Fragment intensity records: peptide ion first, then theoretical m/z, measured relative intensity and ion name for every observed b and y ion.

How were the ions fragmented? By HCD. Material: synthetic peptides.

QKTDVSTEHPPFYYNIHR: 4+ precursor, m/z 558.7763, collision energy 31
156.593 7 y2^2+
175.119 34 y1
213.135 9 y3^2+
257.161 2 b2
270.156 7 y4^2+
312.178 62 y2
351.688 15 y5^2+
358.208 2 b3
370.522 1 y8^3+
402.873 28 y9^3+
425.262 45 y3
433.219 6 y6^2+
448.560 7 y10^3+
473.235 3 b4
506.754 2 y7^2+
513.746 5 b9^2+
525.256 4 y12^3+
539.305 100 y4
554.267 43 y13^3+
555.280 51 y8^2+
562.273 2 b10^2+
587.290 2 y14^3+
603.806 99 y9^2+
659.315 2 y16^3+
659.336 2 b6
672.336 12 y10^2+
684.333 15 b12^2+
702.013 2 y17^3+
702.368 52 y5
736.857 3 y11^2+
765.865 13 b13^2+
787.381 9 y12^2+
830.897 32 y13^2+
865.432 16 y6
880.431 14 y14^2+
889.426 2 b8
904.418 4 b15^2+
937.945 8 y15^2+
1012.500 5 y7
1026.485 2 b9
1109.553 10 y8
1206.605 15 y9

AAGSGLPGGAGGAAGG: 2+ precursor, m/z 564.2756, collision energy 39
133.061 100 y2
143.081 32 b2
200.103 18 b3
204.098 29 y3
275.135 3 y4
287.135 6 b4
332.156 2 y5
344.156 21 b5
389.178 6 y6
457.241 22 b6
460.215 3 y7
517.237 3 y8
554.293 3 b7
574.258 3 y9
668.336 11 b9
671.311 49 y10
739.373 4 b10
853.416 21 b12
924.453 8 b13

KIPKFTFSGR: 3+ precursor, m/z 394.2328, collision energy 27
160.090 1 y3^2+
175.119 4 y1
232.140 3 y2
233.624 1 y4^2+
234.171 1 b4^2+
242.186 5 b2
284.148 1 y5^2+
307.705 1 b5^2+
319.172 24 y3
339.239 2 b3
357.682 1 y6^2+
358.229 1 b6^2+
421.730 17 y7^2+
466.241 37 y4
467.334 1 b4
470.256 100 y8^2+
475.279 1 b8^2+
526.798 14 y9^2+
567.289 37 y5
614.402 1 b5
714.357 55 y6
842.452 8 y7
939.505 2 y8

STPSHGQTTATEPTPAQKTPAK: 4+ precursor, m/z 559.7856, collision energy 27
147.113 2 y1
189.087 29 b2
315.203 3 y3
416.250 1 y4
420.751 18 y8^2+
519.801 31 y10^2+
535.249 2 b11^2+
584.322 4 y11^2+
621.990 6 y18^3+
634.846 17 y12^2+
651.001 4 y19^3+
670.364 15 y13^2+
672.404 1 y6
683.352 100 y20^3+
720.888 4 y14^2+
771.412 2 y15^2+
840.494 13 y8
863.952 2 y17^2+
1038.594 6 y10

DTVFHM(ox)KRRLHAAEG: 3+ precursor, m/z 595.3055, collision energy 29
205.082 4 y2
217.082 27 b2
316.150 7 b3
592.819 6 y10^2+
661.349 54 y11^2+
719.380 5 b11^2+
734.883 100 y12^2+
784.417 65 y13^2+
790.417 12 b13^2+